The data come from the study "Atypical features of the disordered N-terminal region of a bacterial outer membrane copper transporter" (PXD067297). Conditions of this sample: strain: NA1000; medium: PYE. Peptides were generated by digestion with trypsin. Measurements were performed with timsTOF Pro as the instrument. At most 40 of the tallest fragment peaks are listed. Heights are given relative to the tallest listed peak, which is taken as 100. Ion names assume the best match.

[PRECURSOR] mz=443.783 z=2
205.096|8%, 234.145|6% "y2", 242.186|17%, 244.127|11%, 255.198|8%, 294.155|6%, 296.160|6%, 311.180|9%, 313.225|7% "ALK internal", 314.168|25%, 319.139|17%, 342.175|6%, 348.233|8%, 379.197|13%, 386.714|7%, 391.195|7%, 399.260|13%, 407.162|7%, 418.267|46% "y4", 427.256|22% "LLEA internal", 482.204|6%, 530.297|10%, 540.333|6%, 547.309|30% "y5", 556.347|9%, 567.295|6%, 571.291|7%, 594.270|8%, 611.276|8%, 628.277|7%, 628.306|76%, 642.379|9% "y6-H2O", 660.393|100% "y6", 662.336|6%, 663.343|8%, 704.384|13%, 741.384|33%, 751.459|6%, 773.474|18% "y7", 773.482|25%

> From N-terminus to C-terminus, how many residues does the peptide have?
It has 8 residues.

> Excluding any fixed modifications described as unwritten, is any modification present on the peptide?
None.

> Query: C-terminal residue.
That is serine (S).

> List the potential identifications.
LLLEALKS [almost certain]

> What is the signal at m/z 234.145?
m/z: 234.145 | Ion: y2 | Description: the last 2 residues (KS), charge 1+